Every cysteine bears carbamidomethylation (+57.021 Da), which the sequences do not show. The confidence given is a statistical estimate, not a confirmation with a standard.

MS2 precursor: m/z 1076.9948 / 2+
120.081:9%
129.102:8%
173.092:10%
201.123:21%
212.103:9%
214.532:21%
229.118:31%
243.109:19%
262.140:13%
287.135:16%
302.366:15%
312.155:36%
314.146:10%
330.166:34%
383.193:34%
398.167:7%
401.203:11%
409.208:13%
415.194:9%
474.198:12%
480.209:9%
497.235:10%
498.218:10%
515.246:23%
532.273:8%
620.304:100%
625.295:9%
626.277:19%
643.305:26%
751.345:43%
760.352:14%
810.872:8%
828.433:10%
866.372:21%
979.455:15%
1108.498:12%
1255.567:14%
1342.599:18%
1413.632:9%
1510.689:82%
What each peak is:
imm(F): 120.081
y1-H2O: 129.102
int TA: 173.092
a2: 201.123
int PN: 212.103
b2: 229.118
int NQ: 243.109
y2: 262.140
int TAN: 287.135
b3-H2O: 312.155
int ANQ: 314.146
b3: 330.166
b4-H2O: 383.193
b4: 401.203
y3: 409.208
int TANQ: 415.194
int PNFD: 474.198
b5-H2O: 497.235
b5-NH3: 498.218
b5: 515.246
y5: 620.304
b6-H2O: 625.295
b6-NH3: 626.277
b6: 643.305
y6: 751.345
y14-H2O^2: 810.872
y7: 866.372
y8: 979.455
y9: 1108.498
y10: 1255.567
y11: 1342.599
y12: 1413.632
y13: 1510.689
Leading candidate: DLTANQPASFELDMPNFDK [firm]
Calculated mass: 2151.9783 Da; Backbone bonds with an ion: 15 of 18; Order taken from the database: D1-L2, P15-N16, D18-K19

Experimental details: This one is from Legionella pneumophila. The digesting enzyme was trypsin. Fragmentation: HCD; instrument: Q Exactive.